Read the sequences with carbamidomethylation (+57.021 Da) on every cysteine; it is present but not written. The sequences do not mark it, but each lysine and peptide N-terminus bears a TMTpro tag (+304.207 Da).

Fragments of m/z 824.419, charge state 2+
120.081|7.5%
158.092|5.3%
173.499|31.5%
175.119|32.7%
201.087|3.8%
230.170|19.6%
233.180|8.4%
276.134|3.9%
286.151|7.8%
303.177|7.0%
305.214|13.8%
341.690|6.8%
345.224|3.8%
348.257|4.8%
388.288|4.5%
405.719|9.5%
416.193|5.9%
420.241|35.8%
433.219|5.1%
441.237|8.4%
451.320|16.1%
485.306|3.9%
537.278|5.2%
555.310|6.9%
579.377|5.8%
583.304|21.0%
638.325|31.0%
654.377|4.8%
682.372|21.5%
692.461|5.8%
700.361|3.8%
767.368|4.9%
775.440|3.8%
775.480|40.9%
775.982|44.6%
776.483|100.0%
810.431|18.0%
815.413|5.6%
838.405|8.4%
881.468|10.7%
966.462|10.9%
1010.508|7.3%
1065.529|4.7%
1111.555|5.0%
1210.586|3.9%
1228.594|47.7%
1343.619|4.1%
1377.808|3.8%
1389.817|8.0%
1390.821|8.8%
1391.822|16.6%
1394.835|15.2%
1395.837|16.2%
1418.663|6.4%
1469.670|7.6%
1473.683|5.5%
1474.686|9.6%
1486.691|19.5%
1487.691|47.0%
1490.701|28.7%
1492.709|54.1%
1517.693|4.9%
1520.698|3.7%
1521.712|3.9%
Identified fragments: y1 = 175.12, y2 = 303.18, y4 = 537.28, y5 = 638.33, y6 = 767.37, y7 = 838.41, y8 = 966.46, y9 = 1065.53, y10 = 1228.59, b1 = 420.24, b2 = 583.30, b3 = 682.37, b4 = 810.43, b5 = 881.47, b6 = 1010.51, b7 = 1111.56, y1-NH3 = 158.09, y2-NH3 = 286.15, y3-NH3 = 433.22, y10-H2O = 1210.59, a2 = 555.31, a3 = 654.38, precursor-H2O^2 = 815.41, imm F = 120.08, tag ion = 305.21
Top hit: DYVQAETSFQR, probability 99%
Calculated monoisotopic mass: 1646.8225 Da | Bonds covered: 9 of 10 | Observed mass: 1646.823 Da | Residues the ladder does not order: S8-F9

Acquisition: The biological material was derived from Rattus norvegicus. Sample conditions: material: whole brain. Digestion was done with trypsin. The instrument in this experiment was Orbitrap Fusion; ions were fragmented by HCD.